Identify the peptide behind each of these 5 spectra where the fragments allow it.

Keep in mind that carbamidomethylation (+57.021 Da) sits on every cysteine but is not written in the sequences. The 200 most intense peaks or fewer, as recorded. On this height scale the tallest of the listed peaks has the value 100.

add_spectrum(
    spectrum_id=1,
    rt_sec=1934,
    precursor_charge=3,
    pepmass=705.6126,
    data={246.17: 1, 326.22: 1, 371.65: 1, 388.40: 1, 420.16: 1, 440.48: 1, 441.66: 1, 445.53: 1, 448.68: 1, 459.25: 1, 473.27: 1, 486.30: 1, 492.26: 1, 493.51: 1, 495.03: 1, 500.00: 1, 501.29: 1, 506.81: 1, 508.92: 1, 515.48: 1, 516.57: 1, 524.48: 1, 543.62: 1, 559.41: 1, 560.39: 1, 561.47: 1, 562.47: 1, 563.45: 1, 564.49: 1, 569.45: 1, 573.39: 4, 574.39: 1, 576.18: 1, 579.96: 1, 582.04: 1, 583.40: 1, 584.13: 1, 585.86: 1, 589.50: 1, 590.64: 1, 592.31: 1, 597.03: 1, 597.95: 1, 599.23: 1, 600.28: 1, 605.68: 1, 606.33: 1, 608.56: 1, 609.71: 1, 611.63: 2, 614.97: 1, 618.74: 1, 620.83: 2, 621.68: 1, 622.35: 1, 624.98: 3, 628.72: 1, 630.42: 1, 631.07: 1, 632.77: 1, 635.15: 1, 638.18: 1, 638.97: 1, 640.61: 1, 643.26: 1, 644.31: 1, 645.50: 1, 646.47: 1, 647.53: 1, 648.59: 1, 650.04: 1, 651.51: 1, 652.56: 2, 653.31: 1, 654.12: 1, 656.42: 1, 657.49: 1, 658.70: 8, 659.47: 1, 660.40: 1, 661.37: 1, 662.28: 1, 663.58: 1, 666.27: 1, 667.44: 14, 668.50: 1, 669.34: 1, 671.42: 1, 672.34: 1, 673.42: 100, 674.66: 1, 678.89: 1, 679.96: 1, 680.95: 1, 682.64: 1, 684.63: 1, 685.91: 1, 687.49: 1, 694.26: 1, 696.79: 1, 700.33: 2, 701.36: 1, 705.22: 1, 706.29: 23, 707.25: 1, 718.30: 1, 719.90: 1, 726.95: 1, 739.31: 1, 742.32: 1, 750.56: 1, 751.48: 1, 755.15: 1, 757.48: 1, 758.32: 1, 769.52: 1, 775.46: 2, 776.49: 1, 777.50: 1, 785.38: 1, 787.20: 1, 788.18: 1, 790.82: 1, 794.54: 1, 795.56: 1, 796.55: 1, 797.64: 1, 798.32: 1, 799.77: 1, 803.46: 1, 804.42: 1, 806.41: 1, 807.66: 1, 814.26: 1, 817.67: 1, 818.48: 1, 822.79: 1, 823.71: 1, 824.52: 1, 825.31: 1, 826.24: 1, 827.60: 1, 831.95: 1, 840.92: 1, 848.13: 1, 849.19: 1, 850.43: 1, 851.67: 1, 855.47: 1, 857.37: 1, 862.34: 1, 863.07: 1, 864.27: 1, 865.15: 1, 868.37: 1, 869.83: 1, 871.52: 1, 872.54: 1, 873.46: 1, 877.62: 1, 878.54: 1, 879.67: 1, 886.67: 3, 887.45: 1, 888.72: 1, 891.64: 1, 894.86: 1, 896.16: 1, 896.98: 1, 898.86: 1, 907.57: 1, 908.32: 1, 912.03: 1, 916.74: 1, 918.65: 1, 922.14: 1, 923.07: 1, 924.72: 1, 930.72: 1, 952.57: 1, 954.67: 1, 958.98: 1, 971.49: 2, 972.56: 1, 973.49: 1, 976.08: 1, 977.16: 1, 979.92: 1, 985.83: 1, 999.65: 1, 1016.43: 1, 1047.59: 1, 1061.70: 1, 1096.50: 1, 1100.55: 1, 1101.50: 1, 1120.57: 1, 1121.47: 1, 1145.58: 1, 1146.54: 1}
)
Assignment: none found

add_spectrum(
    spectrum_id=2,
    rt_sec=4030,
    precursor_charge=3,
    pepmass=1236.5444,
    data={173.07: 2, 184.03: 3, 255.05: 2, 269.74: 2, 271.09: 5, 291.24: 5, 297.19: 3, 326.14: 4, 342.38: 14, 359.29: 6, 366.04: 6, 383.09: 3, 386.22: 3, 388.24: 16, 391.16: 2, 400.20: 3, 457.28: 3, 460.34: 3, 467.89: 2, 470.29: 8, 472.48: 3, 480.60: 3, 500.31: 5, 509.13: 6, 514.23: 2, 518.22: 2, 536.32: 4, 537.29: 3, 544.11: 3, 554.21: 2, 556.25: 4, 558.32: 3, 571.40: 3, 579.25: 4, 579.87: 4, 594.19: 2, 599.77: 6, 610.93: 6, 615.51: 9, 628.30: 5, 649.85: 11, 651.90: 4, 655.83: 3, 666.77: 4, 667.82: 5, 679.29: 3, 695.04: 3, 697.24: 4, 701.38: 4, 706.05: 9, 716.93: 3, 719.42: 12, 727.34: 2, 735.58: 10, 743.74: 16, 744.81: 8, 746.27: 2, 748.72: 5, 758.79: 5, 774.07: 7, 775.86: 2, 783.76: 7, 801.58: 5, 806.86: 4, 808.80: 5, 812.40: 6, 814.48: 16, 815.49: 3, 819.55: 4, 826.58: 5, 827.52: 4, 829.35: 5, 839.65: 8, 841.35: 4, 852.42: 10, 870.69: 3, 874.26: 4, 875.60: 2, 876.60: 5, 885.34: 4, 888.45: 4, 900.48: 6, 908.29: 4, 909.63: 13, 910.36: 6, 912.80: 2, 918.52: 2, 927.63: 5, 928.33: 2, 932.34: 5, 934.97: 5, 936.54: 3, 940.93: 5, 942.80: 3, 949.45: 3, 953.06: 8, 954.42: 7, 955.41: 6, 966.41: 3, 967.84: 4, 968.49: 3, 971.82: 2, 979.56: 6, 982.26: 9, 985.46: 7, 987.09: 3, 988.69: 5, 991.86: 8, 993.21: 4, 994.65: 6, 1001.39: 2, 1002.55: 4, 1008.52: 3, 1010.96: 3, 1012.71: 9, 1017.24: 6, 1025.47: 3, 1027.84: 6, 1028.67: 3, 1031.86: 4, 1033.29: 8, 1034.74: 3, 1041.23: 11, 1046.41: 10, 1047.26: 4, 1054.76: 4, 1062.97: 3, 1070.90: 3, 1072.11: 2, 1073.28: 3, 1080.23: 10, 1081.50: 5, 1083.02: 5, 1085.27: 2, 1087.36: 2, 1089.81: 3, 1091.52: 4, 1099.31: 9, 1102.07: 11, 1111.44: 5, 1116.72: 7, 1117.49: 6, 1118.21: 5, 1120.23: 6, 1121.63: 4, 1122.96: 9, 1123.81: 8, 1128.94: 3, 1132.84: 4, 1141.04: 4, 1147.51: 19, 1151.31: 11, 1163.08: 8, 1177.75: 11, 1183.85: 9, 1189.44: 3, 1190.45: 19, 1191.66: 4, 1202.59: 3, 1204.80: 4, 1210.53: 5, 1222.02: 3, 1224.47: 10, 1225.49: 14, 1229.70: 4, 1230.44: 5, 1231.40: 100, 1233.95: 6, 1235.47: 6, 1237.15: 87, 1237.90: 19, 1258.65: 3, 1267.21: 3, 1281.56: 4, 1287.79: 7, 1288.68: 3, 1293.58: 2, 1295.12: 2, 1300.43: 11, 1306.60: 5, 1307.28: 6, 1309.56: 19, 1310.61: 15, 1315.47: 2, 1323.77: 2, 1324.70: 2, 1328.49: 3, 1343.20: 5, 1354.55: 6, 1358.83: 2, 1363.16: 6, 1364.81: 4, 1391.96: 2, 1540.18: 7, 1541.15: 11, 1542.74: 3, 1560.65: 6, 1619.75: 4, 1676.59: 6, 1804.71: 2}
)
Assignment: AAQAQTGPEEDSGSSEEESDSEEEAETLAQVKPSGK
Match probability: 99%
Modifications: none
Fragment matches:
- y_3, 291.24
- y_4, 388.24
- y_6, 615.51
- y_8, 814.48
- y_9, 927.63
- y_16^2, 852.42
- y_18^2, 953.06
- y_22^2, 1190.45
- y_29^2, 1541.15
- y_31^3, 1080.23
- y_32^3, 1122.96
- b_4, 342.38
- b_5, 470.29
- b_6, 571.40
- b_7, 628.30
- y_9-H2O or y_17^2, 909.63
- b_13-H2O or y_23-H2O^2, 1224.47
- b_13-NH3 or y_23-NH3^2, 1225.49
- y_8 13C, 815.49

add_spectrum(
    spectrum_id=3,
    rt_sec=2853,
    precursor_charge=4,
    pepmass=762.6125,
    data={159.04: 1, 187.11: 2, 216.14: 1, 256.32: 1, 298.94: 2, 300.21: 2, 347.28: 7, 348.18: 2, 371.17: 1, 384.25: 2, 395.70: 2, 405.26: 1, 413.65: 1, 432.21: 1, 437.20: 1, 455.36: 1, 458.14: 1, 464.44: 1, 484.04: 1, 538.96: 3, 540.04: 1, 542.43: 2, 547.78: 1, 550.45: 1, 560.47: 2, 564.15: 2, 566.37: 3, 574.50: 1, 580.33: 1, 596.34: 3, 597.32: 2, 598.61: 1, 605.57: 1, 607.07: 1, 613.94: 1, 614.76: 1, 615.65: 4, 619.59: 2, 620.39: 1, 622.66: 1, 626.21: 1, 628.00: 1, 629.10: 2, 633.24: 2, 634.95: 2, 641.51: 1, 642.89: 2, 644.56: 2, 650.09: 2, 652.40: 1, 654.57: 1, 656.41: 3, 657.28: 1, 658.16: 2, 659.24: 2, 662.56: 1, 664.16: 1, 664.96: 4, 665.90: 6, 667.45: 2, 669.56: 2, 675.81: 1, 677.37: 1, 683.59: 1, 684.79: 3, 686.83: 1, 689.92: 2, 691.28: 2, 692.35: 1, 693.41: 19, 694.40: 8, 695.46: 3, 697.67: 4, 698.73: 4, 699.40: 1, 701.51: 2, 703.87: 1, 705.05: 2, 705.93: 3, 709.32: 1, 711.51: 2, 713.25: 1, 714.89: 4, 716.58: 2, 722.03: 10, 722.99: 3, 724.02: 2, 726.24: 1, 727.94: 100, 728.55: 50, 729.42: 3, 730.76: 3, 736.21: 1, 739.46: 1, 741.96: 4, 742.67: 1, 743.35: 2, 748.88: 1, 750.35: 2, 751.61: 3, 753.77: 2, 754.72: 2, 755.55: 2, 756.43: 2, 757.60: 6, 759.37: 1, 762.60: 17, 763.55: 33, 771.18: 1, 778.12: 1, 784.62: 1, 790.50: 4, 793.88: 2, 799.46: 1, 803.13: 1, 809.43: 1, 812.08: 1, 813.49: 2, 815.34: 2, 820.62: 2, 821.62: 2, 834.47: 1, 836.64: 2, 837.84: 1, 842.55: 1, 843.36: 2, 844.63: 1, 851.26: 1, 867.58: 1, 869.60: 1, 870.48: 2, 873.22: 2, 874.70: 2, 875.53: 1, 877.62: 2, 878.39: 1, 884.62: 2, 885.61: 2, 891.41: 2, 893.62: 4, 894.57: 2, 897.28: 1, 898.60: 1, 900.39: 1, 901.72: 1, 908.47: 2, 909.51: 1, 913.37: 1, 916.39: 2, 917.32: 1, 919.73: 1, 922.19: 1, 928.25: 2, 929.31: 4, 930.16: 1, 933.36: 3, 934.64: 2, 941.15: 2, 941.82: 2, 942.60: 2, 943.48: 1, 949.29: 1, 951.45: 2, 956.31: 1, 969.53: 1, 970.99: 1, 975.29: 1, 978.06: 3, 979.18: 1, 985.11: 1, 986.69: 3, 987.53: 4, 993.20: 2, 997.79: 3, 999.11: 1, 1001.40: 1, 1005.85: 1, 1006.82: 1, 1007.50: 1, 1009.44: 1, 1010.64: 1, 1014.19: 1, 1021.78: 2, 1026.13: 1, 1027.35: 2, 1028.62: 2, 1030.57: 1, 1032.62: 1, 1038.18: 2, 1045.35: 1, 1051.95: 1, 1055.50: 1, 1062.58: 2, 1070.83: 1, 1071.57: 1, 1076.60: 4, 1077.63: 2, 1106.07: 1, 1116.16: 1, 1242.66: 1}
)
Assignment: SVLASSADADHSPSSQGSSEAPASQPPPQVR
Match probability: 75%
Runners-up: another sequence or form, probability 25%
Fragment matches:
- y_5, 596.34
- y_6, 693.41
- y_8, 908.47
- y_10, 1076.60
- b_3, 300.21
- y_3-H2O, 384.25
- y_6 13C, 694.40
- y_8 13C, 909.51
- y_10 13C, 1077.63

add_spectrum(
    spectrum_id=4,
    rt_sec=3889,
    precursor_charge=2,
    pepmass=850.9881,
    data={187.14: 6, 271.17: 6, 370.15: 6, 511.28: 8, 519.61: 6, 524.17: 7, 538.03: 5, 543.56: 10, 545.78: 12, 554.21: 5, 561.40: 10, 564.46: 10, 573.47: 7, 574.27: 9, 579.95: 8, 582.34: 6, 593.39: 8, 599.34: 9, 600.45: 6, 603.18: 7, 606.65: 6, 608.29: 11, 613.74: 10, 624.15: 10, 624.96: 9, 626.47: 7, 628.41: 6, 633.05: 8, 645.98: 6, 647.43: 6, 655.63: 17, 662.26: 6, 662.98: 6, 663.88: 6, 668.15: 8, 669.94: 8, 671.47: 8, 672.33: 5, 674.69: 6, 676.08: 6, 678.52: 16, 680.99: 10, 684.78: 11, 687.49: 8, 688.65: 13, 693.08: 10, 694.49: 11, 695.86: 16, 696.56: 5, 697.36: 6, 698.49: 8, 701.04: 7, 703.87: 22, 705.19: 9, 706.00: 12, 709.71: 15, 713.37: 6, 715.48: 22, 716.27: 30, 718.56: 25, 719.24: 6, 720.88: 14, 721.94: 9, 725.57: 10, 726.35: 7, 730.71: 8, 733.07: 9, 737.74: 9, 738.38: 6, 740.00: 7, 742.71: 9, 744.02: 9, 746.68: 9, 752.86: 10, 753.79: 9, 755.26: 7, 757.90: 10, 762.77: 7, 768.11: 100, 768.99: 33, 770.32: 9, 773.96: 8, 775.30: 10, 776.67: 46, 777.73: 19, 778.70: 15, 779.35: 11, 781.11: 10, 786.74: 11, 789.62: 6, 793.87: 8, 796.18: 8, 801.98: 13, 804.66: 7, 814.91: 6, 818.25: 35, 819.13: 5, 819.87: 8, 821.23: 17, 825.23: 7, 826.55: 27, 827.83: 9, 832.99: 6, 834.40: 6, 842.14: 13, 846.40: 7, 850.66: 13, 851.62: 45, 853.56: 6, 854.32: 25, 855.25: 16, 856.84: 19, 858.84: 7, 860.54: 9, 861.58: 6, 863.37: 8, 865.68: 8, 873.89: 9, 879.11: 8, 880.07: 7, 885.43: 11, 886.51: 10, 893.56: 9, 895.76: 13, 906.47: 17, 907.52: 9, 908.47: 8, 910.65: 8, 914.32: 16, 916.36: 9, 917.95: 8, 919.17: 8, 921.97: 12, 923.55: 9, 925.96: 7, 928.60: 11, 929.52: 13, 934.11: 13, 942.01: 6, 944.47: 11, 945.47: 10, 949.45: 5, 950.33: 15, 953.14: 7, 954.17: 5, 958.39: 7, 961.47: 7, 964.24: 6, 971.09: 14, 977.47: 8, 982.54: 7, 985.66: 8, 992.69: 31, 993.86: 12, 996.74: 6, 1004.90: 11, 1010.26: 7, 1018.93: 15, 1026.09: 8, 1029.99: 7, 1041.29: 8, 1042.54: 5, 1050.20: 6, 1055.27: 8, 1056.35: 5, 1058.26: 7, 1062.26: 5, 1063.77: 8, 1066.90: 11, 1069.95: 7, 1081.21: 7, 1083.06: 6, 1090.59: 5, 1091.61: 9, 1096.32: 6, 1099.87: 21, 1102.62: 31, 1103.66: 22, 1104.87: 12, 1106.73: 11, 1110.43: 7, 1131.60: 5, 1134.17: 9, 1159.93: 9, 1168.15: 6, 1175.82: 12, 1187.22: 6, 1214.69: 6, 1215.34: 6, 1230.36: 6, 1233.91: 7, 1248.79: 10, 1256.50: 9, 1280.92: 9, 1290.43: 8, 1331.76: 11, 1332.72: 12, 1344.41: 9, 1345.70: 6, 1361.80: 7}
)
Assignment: AQAVTQPVPLANKPVPA
Match probability: 35%
Runners-up: another sequence or form, probability 65%
Fragment matches:
- y_2, 187.14
- y_5, 511.28
- y_9, 906.47
- y_11, 1102.62
- y_13, 1331.76
- y_14^2, 716.27
- b_3, 271.17
- b_4, 370.15
- b_6, 599.34
- b_6-NH3, 582.34
- precursor-H2O^2, 842.14
- y_9 13C, 907.52
- y_11 13C, 1103.66

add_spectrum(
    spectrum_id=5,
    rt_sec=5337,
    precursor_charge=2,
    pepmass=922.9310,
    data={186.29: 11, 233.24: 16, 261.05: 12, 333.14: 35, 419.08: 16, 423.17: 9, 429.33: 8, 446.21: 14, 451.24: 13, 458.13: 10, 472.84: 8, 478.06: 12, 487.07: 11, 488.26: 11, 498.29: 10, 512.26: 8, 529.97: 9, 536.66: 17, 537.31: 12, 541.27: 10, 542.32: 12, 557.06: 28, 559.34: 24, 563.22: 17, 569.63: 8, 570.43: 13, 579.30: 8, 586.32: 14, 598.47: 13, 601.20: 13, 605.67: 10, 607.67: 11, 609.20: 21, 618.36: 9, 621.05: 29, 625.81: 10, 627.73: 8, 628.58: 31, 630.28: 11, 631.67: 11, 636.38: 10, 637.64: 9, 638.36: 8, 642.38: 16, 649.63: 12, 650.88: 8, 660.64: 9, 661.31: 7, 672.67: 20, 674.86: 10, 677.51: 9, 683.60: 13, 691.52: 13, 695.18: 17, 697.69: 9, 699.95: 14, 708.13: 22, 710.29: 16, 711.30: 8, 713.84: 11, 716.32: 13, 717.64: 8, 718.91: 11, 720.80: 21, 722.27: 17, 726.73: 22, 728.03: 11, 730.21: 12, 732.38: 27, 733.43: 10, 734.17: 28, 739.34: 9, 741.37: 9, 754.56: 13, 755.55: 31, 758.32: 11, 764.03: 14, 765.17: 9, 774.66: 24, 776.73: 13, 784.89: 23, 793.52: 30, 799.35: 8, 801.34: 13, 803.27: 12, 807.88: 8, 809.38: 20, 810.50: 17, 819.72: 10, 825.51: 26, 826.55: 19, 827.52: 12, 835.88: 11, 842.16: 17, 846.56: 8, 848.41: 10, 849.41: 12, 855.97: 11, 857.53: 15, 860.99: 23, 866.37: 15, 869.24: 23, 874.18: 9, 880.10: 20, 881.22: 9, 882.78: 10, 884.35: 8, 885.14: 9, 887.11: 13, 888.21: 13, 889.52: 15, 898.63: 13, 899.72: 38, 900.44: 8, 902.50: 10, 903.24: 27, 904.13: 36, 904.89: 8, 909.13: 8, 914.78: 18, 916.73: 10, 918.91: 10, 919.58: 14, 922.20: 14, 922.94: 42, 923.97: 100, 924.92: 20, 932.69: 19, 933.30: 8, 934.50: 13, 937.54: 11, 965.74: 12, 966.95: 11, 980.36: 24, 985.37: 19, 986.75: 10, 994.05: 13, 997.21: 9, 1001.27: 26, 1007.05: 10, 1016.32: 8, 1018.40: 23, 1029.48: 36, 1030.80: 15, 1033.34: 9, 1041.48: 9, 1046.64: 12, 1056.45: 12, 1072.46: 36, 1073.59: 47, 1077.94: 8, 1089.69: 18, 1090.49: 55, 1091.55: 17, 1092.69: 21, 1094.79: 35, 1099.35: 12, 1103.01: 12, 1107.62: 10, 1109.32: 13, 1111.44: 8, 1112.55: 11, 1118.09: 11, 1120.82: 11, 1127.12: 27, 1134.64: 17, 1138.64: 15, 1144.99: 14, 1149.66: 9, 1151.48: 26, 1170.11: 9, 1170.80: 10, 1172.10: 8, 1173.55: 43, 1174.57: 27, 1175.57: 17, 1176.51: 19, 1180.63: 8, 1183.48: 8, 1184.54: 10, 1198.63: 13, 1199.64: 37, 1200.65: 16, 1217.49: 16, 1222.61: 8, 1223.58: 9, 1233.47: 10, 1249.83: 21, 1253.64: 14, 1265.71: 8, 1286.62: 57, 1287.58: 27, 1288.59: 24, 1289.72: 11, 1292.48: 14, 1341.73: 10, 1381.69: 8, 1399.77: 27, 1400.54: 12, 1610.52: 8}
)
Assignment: IFGQLLTSSNYDDDEK
Match probability: 99%
Modifications: none
Fragment matches:
- y_8, 985.37
- y_9, 1072.46
- y_10, 1173.55
- y_11, 1286.62
- y_12, 1399.77
- b_4, 446.21
- b_5, 559.34
- y_4-H2O, 488.26
- y_12-H2O, 1381.69
- b_4-NH3, 429.33
- b_5-NH3, 542.32
- b_7-H2O, 755.55
- a_2, 233.24
- y_10 13C, 1174.57
- y_11 13C, 1287.58

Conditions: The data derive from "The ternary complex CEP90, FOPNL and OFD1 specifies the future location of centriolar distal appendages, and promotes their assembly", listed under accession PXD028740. Source species: Homo sapiens. Conditions of this sample: strain: HEK293 Flp-In T-REx; material: centrosome-nucleus complexes; extract: streptavidin pull-down (BioID). The protein sample was treated with trypsin for digestion. Instrument used: Orbitrap Fusion. Fragmentation used: CID. MS2 resolution: low (0.5 m/z tolerance).